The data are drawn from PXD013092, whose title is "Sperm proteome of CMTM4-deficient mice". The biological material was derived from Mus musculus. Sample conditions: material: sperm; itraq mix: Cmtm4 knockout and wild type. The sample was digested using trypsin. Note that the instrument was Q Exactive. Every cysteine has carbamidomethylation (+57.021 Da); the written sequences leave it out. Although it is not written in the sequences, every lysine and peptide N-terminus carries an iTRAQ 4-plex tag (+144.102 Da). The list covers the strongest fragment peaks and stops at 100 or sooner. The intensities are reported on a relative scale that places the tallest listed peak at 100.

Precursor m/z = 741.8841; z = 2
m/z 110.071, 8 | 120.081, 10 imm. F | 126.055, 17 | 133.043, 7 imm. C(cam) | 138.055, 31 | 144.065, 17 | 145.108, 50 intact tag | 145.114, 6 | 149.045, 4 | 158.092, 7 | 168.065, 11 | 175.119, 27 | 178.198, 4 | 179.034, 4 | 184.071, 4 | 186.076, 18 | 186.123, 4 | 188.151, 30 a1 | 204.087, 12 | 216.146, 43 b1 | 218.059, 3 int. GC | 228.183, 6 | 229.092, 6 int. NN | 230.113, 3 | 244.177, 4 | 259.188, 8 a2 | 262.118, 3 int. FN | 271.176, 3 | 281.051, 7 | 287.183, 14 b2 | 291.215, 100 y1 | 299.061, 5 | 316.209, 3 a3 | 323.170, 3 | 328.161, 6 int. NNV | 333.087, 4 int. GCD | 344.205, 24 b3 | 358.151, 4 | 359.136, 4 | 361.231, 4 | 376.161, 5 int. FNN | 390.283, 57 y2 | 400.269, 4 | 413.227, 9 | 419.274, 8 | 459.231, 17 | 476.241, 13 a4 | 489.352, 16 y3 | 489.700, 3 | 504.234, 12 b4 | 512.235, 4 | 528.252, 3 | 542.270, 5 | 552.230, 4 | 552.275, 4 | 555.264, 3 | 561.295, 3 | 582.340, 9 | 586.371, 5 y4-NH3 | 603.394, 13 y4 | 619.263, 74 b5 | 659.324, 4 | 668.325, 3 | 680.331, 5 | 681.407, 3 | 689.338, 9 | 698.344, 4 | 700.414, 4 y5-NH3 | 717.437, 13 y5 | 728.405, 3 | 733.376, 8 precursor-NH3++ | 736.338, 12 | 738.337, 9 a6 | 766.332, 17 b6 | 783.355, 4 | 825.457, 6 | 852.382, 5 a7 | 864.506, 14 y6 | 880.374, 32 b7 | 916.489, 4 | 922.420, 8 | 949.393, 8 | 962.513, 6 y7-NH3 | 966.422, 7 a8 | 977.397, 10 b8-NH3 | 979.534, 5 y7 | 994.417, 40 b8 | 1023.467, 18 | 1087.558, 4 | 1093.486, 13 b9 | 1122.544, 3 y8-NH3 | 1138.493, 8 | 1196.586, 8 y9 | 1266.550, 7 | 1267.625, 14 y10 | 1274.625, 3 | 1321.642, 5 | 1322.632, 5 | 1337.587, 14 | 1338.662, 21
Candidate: AAGCDFNNVVK [confident]
Calculated mass: 1481.7540 Da
Error: -0.3 ppm
Matched intensity: 61%
Cleavages seen: 10 of 10
Organism: Mus musculus
Measured neutral mass: 1481.754 Da
Order not shown by the fragments: none